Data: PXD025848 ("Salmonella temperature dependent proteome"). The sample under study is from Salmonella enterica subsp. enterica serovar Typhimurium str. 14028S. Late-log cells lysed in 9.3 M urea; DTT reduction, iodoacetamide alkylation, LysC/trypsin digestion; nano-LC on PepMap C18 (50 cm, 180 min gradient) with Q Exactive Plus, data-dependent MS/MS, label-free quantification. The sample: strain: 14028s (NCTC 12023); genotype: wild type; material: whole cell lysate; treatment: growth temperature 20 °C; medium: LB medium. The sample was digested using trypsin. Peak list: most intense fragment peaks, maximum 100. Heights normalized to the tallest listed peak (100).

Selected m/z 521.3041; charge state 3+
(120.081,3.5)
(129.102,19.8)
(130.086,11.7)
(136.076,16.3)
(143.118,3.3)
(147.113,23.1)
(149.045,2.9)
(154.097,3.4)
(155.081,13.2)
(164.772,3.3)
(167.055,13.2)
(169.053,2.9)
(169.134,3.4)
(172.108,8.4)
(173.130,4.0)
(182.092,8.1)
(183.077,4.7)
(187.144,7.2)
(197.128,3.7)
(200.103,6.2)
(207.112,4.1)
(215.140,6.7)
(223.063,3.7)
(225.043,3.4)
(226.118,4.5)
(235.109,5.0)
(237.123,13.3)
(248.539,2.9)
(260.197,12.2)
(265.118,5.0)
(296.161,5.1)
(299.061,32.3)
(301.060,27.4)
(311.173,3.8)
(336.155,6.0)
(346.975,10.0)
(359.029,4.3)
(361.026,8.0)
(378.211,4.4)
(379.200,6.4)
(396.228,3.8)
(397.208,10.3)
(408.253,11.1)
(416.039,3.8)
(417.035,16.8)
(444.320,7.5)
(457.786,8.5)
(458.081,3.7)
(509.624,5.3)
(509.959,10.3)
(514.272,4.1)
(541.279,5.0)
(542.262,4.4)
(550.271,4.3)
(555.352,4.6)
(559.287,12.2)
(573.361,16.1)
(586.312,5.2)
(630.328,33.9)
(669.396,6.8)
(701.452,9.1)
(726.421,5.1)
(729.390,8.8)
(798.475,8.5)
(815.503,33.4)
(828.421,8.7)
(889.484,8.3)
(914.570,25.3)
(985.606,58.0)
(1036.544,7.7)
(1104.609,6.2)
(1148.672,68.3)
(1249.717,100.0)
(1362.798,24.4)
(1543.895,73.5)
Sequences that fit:
  QALTYAVNKEAIIK [very strong, 99%]
Molecular formula: C71H120N18O21
Monoisotopic mass: 1560.8875 Da
Backbone bonds with an ion: 12 of 13
Stretches of unproven order: Q1-A2
Identified fragments: 147.113 y1; 260.197 y2; 187.144 y3++; 444.320 y4; 573.361 y5; 701.452 y6; 815.503 y7; 408.253 y7++; 914.570 y8; 457.786 y8++; 985.606 y9; 1148.672 y10; 1249.717 y11; 1362.798 y12; 200.103 b2; 129.102 y1-H2O; 130.086 y1-NH3; 555.352 y5-H2O; 798.475 y7-NH3; 182.092 b2-H2O; 183.077 b2-NH3; 296.161 b3-NH3; 396.228 b4-H2O; 397.208 b4-NH3; 559.287 b5-H2O; 630.328 b6-H2O; 729.390 b7-H2O; 586.312 b11-H2O++; 172.108 a2; 197.128 internal LT-H2O; 207.112 internal YA-CO; 215.140 internal LT; 235.109 internal YA; 237.123 internal TY-CO; 265.118 internal TY; 336.155 internal TYA; 136.076 imm Y